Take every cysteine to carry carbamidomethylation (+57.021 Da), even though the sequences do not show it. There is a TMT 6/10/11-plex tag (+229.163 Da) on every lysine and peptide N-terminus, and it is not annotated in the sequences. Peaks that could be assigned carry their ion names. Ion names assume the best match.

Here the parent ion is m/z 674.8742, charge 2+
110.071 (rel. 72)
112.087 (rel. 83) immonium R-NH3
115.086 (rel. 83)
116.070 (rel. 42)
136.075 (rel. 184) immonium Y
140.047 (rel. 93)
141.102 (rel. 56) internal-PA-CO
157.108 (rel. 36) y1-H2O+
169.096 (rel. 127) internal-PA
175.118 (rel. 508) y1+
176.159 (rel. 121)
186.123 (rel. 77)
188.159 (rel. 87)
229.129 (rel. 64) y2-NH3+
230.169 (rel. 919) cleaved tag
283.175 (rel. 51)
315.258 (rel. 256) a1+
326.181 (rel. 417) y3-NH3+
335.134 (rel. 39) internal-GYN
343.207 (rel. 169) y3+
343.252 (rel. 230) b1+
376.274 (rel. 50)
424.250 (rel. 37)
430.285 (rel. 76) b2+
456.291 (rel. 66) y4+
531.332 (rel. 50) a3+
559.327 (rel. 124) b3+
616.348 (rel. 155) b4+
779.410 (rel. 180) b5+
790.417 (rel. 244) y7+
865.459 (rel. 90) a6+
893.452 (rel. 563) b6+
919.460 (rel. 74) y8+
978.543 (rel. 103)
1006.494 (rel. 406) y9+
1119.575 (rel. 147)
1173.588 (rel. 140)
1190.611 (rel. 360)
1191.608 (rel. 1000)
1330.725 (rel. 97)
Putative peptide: ISEGYNLPAR
Confidence: 0.99
Theoretical neutral mass: 1347.7350 Da
Precursor error: -0.8 ppm
Backbone bonds with an ion: 8 of 9
Protein match: Protein GDAP2 homolog (gdap2, A7T167)

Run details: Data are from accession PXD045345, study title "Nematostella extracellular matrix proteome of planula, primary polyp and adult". Sample organism: Nematostella vectensis. The sample: material: decellularized mesoglea (extracellular matrix). Digestion of the proteins employed trypsin. Recorded on Q Exactive.